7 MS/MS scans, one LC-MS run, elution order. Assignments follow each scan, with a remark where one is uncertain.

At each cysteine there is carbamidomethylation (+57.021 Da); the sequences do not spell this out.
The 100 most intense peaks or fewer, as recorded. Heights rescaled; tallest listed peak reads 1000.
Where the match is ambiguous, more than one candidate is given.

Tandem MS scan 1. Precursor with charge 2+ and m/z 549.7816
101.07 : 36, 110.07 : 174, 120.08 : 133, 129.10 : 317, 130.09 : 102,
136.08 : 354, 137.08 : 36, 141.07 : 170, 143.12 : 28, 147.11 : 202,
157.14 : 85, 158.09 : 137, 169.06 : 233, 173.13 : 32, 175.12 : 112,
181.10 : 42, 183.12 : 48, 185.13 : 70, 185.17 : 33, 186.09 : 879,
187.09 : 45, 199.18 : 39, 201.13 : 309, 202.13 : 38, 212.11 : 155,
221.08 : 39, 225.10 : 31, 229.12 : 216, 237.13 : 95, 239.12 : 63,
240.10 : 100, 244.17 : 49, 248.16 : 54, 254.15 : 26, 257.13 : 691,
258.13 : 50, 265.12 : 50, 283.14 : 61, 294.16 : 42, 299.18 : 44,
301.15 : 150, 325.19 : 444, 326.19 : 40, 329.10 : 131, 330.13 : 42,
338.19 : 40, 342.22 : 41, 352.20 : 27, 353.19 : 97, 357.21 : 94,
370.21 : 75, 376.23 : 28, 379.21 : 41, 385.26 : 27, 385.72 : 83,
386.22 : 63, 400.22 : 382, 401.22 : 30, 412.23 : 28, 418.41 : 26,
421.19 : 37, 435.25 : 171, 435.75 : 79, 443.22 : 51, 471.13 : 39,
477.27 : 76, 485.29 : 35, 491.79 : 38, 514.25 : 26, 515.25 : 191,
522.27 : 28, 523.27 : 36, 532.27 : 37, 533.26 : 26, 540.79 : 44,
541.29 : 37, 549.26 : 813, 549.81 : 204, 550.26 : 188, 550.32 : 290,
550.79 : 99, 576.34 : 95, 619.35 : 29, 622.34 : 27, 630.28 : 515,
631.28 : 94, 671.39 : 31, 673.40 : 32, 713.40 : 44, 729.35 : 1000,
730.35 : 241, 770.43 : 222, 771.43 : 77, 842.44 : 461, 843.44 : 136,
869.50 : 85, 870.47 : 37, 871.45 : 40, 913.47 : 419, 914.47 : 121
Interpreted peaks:
- 147.11: y1
- 301.15: y3
- 400.22: y4
- 515.25: y5
- 630.28: y6
- 729.35: y7
- 842.44: y8
- 913.47: y9
- 186.09: b2
- 257.13: b3
- 370.21: b4
- 129.10: y1-H2O
- 130.09: y1-NH3
- 283.14: y3-H2O
- 169.06: b2-NH3
- 239.12: b3-H2O
- 240.10: b3-NH3
- 352.20: b4-H2O
- 353.19: b4-NH3
- 158.09: a2
- 342.22: a4
- 157.14: AL-CO internal
- 185.13: AL internal
- 299.18: NAL internal
- 330.13: VDD internal
- 187.09: b2 isotope
- 258.13: b3 isotope
- 401.22: y4 isotope
- 631.28: y6 isotope
- 730.35: y7 isotope
- 843.44: y8 isotope
- 914.47: y9 isotope
Proposed sequence: ANALVDDVN[Ammonia-loss]GK - moderate

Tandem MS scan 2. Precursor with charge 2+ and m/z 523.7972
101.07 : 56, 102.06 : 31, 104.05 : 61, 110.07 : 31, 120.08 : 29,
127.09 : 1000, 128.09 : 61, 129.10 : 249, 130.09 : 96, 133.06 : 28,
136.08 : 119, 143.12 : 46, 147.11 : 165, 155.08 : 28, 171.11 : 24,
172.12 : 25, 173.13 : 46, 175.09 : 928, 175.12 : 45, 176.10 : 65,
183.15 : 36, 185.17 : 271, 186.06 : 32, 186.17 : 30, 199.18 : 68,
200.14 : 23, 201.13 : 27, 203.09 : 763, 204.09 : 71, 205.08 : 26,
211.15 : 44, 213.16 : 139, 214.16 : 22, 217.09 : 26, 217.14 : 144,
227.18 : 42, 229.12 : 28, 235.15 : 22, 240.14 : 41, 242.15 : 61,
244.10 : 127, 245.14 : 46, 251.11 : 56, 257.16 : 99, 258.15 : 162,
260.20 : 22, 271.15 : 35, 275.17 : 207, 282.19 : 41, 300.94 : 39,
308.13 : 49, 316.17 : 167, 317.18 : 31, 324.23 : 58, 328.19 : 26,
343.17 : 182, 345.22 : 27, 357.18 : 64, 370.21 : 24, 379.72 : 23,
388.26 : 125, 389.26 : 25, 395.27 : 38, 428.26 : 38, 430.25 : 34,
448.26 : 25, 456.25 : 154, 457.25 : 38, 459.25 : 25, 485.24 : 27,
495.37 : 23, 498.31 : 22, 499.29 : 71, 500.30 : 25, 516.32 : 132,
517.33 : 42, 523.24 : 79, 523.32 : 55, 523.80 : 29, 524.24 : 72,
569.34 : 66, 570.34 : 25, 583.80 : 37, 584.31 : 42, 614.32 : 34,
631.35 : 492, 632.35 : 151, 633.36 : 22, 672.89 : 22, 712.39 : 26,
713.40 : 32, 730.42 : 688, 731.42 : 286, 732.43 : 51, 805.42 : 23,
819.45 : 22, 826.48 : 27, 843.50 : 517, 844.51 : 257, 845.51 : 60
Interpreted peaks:
- 147.11: y1
- 275.17: y2
- 388.26: y3
- 516.32: y4
- 631.35: y5
- 730.42: y6
- 843.50: y7
- 203.09: b2
- 316.17: b3
- 129.10: y1-H2O
- 130.09: y1-NH3
- 257.16: y2-H2O
- 258.15: y2-NH3
- 498.31: y4-H2O
- 499.29: y4-NH3
- 614.32: y5-NH3
- 713.40: y6-NH3
- 826.48: y7-NH3
- 175.09: a2
- 185.17: IV-CO internal
- 213.16: IV internal
- 217.14: MI-CO internal
- 242.15: QI internal
- 244.10: DQ internal
- 245.14: MI internal
- 328.19: IVD internal
- 343.17: VDQ internal
- 357.18: DQI internal
- 370.21: QIQ internal
- 456.25: IVDQ internal
- 485.24: DQIQ internal
- 101.07: Imm-Q
- 104.05: Imm-M
- 176.10: a2 isotope
- 186.17: IV-CO internal isotope
- 204.09: b2 isotope
- 317.18: b3 isotope
- 389.26: y3 isotope
- 457.25: IVDQ internal isotope
- 500.30: y4-NH3 isotope
- 517.33: y4 isotope
- 632.35: y5 isotope
- 633.36: y5 2nd isotope
- 731.42: y6 isotope
- 732.43: y6 2nd isotope
- 844.51: y7 isotope
- 845.51: y7 2nd isotope
Proposed sequence: AMIVDQIQK via the M+1 peak - very strong
Formula: C45H80N12O14S | Theoretical neutral mass: 1044.5638 Da

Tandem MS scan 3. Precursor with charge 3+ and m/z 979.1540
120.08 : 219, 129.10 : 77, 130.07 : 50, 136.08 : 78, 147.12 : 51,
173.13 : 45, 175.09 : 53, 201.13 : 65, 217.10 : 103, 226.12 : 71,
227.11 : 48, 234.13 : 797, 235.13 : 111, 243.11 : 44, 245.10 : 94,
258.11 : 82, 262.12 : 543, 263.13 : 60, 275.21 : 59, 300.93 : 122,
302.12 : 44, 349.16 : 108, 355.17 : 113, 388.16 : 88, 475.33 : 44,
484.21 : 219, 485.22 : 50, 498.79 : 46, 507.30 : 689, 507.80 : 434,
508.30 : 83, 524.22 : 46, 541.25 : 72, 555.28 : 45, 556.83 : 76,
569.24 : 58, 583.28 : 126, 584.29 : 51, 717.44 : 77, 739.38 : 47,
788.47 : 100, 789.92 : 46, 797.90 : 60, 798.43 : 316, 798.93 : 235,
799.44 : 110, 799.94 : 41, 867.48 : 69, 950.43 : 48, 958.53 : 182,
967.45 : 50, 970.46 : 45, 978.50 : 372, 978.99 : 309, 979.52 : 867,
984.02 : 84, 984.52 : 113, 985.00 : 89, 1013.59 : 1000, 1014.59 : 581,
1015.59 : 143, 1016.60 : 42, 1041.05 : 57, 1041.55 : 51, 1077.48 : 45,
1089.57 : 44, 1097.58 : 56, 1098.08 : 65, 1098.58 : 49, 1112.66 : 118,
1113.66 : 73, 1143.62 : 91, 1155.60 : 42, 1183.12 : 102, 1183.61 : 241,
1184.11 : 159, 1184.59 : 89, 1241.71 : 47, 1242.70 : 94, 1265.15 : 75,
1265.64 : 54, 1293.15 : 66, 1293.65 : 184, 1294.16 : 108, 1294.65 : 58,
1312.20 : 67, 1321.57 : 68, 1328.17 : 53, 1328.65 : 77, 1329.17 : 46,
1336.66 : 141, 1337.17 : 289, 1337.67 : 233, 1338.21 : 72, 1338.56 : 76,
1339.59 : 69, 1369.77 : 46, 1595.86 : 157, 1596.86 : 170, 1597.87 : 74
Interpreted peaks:
- 147.12: y1
- 275.21: y2
- 475.33: y4
- 717.44: y6
- 788.47: y7
- 1013.59: y9
- 507.30: y9²⁺
- 1112.66: y10
- 556.83: y10²⁺
- 1241.71: y11
- 1369.77: y12
- 1595.86: y14
- 798.43: y14²⁺
- 984.02: y17²⁺
- 1097.58: y19²⁺
- 1183.12: y21²⁺
- 1293.15: y23²⁺
- 1336.66: y24²⁺
- 262.12: b2
- 349.16: b3
- 569.24: b5
- 967.45: b9
- 129.10: y1-H2O
- 498.79: y9-NH3²⁺
- 789.92: y14-NH3²⁺
- 1328.17: y24-NH3²⁺
- 245.10: b2-NH3
- 388.16: b4-H2O
- 950.43: b9-NH3
- 1321.57: b12-NH3
- 234.13: a2
- 541.25: a5
- 173.13: SL-CO internal
- 201.13: SL internal
- 226.12: PQ internal
- 227.11: EP internal
- 243.11: NQ internal
- 258.11: QE internal
- 355.17: QEP internal
- 484.21: QEPE internal
- 583.28: PEQEV internal
- 120.08: Imm-F
- 136.08: Imm-Y
- 235.13: a2 isotope
- 263.13: b2 isotope
- 485.22: QEPE internal isotope
- 507.80: y9²⁺ isotope
- 508.30: y9²⁺ 2nd isotope
- 584.29: PEQEV internal isotope
- 798.93: y14²⁺ isotope
- 799.44: y14²⁺ 2nd isotope
- 799.94: y14²⁺ 3rd isotope
- 984.52: y17²⁺ isotope
- 1014.59: y9 isotope
- 1015.59: y9 2nd isotope
- 1016.60: y9 3rd isotope
- 1098.08: y19²⁺ isotope
- 1098.58: y19²⁺ 2nd isotope
- 1113.66: y10 isotope
- 1293.65: y23²⁺ isotope
- 1596.86: y14 isotope
- 1597.87: y14 2nd isotope
Proposed sequence: NFSGYGNNLNQEPEQEVPQANQSLKK via the M+2 peak - strong
Formula: C125H193N37O45 | Theoretical neutral mass: 2932.3951 Da

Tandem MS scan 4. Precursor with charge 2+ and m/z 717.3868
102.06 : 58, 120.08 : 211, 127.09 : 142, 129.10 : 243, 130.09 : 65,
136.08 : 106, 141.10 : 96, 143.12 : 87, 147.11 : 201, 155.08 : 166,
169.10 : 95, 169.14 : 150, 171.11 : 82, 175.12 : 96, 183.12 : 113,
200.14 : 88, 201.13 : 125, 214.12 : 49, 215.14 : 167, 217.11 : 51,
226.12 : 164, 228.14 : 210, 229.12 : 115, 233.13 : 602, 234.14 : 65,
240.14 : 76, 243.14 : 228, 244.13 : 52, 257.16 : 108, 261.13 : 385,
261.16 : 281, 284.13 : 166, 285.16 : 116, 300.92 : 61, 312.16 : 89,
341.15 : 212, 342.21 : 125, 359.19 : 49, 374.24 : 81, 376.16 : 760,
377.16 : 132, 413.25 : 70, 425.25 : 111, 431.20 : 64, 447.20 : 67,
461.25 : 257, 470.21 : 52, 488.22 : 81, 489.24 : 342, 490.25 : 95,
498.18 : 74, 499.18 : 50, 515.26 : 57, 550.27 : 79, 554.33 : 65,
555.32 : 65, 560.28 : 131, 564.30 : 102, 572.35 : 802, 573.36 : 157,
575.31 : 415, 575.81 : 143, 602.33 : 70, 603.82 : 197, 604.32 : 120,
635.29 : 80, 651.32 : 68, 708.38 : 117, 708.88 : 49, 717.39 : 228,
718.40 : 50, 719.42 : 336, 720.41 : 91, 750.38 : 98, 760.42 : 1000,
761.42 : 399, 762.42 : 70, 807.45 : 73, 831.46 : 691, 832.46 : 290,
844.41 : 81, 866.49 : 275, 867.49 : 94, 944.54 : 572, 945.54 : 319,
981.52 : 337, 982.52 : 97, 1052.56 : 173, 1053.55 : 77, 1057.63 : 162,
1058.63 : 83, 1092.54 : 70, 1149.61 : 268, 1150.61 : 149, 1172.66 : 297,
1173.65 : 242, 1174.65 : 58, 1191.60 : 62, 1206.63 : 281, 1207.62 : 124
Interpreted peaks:
- 147.11: y1
- 261.16: y2
- 374.24: y3
- 572.35: y5
- 719.42: y6
- 866.49: y7
- 981.52: y8
- 1052.56: y9
- 1149.61: y10
- 575.31: y10²⁺
- 1206.63: y11
- 603.82: y11²⁺
- 228.14: b3
- 285.16: b4
- 129.10: y1-H2O
- 130.09: y1-NH3
- 244.13: y2-NH3
- 554.33: y5-H2O
- 555.32: y5-NH3
- 550.27: b7-H2O
- 844.41: b9-H2O
- 200.14: a3
- 257.16: a4
- 708.38: parent-H2O²⁺
- 717.39: parent²⁺
- 214.12: GVG internal
- 226.12: GPA internal
- 284.13: PAD internal
- 341.15: GPAD internal
- 431.20: PADF internal
- 120.08: Imm-F
- 573.36: y5 isotope
- 575.81: y10²⁺ isotope
- 604.32: y11²⁺ isotope
- 708.88: parent-H2O²⁺ isotope
- 867.49: y7 isotope
- 982.52: y8 isotope
- 1053.55: y9 isotope
- 1150.61: y10 isotope
Proposed sequence: AGVGPADFFPTLNK - very strong
Formula: C67H100N16O19 | Theoretical neutral mass: 1432.7351 Da | Error: +16.7 ppm

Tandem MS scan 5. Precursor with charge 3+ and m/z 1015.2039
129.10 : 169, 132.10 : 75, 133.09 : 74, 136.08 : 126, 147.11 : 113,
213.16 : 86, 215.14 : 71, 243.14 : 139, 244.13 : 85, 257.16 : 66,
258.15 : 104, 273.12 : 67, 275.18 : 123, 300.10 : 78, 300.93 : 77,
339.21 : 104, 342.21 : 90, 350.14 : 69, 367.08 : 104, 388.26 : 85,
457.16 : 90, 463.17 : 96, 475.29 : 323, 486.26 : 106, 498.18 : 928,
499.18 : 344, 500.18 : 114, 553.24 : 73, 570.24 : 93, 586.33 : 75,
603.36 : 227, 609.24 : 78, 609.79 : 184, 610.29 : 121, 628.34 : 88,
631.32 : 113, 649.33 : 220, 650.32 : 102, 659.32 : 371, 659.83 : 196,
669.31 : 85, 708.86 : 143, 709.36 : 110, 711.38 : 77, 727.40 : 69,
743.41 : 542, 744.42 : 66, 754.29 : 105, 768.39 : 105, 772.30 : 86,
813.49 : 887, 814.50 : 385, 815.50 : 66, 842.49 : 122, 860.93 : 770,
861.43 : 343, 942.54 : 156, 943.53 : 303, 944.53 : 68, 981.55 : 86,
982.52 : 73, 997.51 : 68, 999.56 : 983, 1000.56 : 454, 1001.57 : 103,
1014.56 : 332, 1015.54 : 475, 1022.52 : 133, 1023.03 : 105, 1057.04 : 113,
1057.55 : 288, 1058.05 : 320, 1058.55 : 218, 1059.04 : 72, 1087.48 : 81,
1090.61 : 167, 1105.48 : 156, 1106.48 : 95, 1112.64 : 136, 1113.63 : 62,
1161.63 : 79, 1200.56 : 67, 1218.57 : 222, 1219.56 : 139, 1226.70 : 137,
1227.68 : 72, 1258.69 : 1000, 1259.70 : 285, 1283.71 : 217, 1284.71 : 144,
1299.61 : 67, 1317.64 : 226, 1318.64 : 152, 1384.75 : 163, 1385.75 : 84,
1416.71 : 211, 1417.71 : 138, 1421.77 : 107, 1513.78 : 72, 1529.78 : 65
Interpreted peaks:
- 147.11: y1
- 275.18: y2
- 388.26: y3
- 475.29: y4
- 603.36: y5
- 813.49: y7
- 942.54: y8
- 999.56: y9
- 1112.64: y10
- 1226.70: y11
- 1283.71: y12
- 1384.75: y13
- 243.14: b2
- 486.26: b4
- 649.33: b5
- 1105.48: b9
- 553.24: b9²⁺
- 1218.57: b10
- 609.79: b10²⁺
- 1317.64: b11
- 659.32: b11²⁺
- 1416.71: b12
- 708.86: b12²⁺
- 1529.78: b13
- 1022.52: b18²⁺
- 129.10: y1-H2O
- 257.16: y2-H2O
- 258.15: y2-NH3
- 586.33: y5-NH3
- 981.55: y9-H2O
- 982.52: y9-NH3
- 631.32: b5-H2O
- 1087.48: b9-H2O
- 1200.56: b10-H2O
- 1299.61: b11-H2O
- 650.32: b11-H2O²⁺
- 215.14: a2
- 213.16: IV internal
- 244.13: DK internal
- 273.12: TGN internal
- 339.21: PIQ internal
- 457.16: PDDE internal
- 136.08: Imm-Y
- 610.29: b10²⁺ isotope
- 659.83: b11²⁺ isotope
- 709.36: b12²⁺ isotope
- 814.50: y7 isotope
- 815.50: y7 2nd isotope
- 943.53: y8 isotope
- 1000.56: y9 isotope
- 1001.57: y9 2nd isotope
- 1023.03: b18²⁺ isotope
- 1106.48: b9 isotope
- 1219.56: b10 isotope
- 1284.71: y12 isotope
- 1318.64: b11 isotope
- 1385.75: y13 isotope
- 1417.71: b12 isotope
Proposed sequence: EIDKYPDDEIVVLETGNLGEPIQSLQK via the M+1 peak - very strong
Formula: C134H216N32O48 | Theoretical neutral mass: 3041.5445 Da

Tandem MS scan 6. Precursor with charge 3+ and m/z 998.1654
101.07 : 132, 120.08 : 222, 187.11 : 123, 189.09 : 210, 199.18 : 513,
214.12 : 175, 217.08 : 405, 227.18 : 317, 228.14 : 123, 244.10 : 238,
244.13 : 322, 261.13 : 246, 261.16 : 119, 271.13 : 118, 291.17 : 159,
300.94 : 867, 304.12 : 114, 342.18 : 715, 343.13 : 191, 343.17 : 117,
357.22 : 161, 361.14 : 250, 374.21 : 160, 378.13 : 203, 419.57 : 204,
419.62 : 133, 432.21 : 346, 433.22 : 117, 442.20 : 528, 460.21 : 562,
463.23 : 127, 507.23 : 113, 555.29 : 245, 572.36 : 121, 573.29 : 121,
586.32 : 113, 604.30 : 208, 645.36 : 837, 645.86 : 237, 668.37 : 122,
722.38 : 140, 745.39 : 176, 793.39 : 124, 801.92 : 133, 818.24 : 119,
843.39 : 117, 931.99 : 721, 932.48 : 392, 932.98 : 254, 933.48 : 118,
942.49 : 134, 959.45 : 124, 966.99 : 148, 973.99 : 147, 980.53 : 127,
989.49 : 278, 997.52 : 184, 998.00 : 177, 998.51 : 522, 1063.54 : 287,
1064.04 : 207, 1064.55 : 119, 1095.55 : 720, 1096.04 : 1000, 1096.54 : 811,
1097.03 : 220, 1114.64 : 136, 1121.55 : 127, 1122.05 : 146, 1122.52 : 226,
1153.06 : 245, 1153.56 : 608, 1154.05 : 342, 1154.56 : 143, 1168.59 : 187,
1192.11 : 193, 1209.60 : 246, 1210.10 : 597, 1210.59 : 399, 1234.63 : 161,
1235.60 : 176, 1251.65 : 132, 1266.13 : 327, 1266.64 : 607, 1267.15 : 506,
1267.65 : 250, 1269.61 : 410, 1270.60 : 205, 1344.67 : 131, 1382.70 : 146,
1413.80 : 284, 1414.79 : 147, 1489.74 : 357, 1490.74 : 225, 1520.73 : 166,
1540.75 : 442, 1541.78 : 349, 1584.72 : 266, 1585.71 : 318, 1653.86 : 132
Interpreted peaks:
- 1122.52: y10
- 1235.60: y11
- 1584.72: y14
- 843.39: y15²⁺
- 1095.55: y19²⁺
- 1153.06: y20²⁺
- 1209.60: y21²⁺
- 1266.13: y22²⁺
- 217.08: b2
- 304.12: b3
- 361.14: b4
- 460.21: b5
- 573.29: b6
- 959.45: y9-CH4SO
- 1063.54: y19-CH4SO²⁺
- 343.13: b4-H2O
- 442.20: b5-H2O
- 555.29: b6-H2O
- 668.37: b7-H2O
- 189.09: a2
- 432.21: a5
- 244.13: SGV internal
- 357.22: SGVI internal
- 507.23: DPFF internal
- 120.08: Imm-F
- 433.22: a5 isotope
- 1064.04: y19-CH4SO²⁺ isotope
- 1064.55: y19-CH4SO²⁺ 2nd isotope
- 1153.56: y20²⁺ isotope
- 1154.05: y20²⁺ 2nd isotope
- 1210.10: y21²⁺ isotope
- 1210.59: y21²⁺ 2nd isotope
- 1266.64: y22²⁺ isotope
- 1267.15: y22²⁺ 2nd isotope
- 1267.65: y22²⁺ 3rd isotope
Proposed sequence: SESGVIIDPFFLTPDHLVSDAEELM[Oxidation]GR via the M+2 peak - strong
Formula: C132H204N32O45S | Theoretical neutral mass: 2989.4379 Da

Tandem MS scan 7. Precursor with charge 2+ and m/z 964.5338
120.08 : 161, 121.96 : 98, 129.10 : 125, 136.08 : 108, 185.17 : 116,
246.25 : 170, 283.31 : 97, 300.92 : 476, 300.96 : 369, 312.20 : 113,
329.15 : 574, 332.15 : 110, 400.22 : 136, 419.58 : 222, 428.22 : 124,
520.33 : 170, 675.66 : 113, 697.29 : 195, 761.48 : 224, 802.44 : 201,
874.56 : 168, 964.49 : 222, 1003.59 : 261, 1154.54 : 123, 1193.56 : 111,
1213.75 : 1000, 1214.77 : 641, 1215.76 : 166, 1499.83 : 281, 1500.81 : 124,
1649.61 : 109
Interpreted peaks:
- 520.33: y4
- 761.48: y7
- 874.56: y8
- 1003.59: y9
- 1213.75: y11
- 1499.83: y14
- 329.15: b3
- 428.22: b4
- 697.29: b7-NH3
- 400.22: a4
- 120.08: Imm-F
Proposed sequence: VNDVDGNPIEIAAVVVFR via the M+1 peak - strong
Formula: C86H139N23O27 | Theoretical neutral mass: 1926.0211 Da

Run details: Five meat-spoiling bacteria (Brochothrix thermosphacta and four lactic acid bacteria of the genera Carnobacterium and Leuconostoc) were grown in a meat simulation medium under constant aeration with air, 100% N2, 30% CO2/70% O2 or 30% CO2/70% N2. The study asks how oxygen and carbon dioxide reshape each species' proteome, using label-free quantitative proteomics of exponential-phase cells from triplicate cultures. Sample conditions: material: bacterial cells; medium: meat simulation medium; time: exponential growth phase. Digestion protease: trypsin. Mass spectrometer: Q Exactive HF-X. Fragmentation method: HCD.